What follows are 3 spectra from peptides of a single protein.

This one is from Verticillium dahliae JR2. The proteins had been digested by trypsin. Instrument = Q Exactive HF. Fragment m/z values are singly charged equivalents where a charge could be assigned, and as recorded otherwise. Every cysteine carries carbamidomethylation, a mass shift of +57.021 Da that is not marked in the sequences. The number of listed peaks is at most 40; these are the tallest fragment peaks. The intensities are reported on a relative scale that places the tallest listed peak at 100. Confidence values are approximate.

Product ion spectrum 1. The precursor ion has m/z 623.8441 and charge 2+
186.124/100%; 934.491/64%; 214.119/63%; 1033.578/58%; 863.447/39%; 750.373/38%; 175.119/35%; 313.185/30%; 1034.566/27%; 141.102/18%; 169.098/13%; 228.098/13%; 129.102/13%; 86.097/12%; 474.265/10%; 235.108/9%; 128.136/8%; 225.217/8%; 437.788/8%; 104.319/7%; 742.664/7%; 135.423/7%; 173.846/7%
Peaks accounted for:
86.097,Imm-L/I
175.119,y1
186.124,a2
214.119,b2
313.185,b3
474.265,y4
750.373,y6
863.447,y7
934.491,y8
1033.578,y9
Call: NVVALFEALDR, probability 0.99

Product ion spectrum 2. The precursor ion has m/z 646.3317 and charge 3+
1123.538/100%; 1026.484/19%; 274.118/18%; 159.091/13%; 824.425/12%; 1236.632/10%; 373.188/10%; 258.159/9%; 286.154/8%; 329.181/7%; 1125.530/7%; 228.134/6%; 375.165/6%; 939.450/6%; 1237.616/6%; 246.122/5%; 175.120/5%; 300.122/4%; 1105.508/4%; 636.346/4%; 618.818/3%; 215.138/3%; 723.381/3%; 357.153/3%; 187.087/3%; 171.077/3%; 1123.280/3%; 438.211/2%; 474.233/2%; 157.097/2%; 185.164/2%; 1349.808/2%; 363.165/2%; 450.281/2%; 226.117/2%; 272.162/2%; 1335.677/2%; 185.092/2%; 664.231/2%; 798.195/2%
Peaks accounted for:
157.097,int PS-CO
159.091,Imm-W
175.120,y1
185.092,int PS
215.138,int IT
228.134,b3
246.122,int SW-CO
258.159,int WV-CO
272.162,int GIT
274.118,int SW
286.154,int WV
329.181,b4
357.153,int TSW-H2O
373.188,int SWV
375.165,int TSW
450.281,y3
474.233,int TSWV
618.818,y11(2+)
636.346,y5
723.381,y6
824.425,y7
939.450,y8
1026.484,y9
1123.538,y10
1236.632,y11
1335.677,y12
Call: GGITSWVLPSDTSGEFKR, probability 0.99

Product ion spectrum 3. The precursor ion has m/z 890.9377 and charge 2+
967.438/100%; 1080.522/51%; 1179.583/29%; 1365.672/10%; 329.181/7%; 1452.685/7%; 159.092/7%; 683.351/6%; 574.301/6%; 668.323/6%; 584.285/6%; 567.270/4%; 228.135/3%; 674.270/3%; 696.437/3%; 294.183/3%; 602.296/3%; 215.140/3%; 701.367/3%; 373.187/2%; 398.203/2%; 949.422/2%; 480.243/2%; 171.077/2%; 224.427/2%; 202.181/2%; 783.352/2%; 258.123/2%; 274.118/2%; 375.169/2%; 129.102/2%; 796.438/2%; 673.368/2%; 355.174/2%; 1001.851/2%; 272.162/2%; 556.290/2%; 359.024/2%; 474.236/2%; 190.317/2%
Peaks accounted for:
129.102,y1-H2O
159.092,Imm-W
215.140,int IT
228.135,b3
272.162,int GIT
274.118,int SW
294.183,y2
329.181,b4
355.174,int SWV-H2O
373.187,int SWV
375.169,int TSW
398.203,b5-H2O
474.236,int TSWV
480.243,y4
567.270,y5
574.301,a6
584.285,b6-H2O
602.296,b6
668.323,y6
673.368,a7
683.351,y12(2+)
701.367,b7
783.352,y7
796.438,b8-H2O
949.422,y9-H2O
967.438,y9
1080.522,y10
1179.583,y11
1365.672,y12
1452.685,y13
Call: GGITSWVLPSDTSGEFK, probability 0.99

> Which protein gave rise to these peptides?
GST C-terminal domain-containing protein (BJF96_g2439, A0A2J8DIH4).

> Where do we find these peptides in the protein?
GGITSWVLPSDTSGEFK (11-27), GGITSWVLPSDTSGEFKR (11-28), NVVALFEALDR (217-227).

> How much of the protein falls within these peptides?
29 of 345 residues; coverage 8%.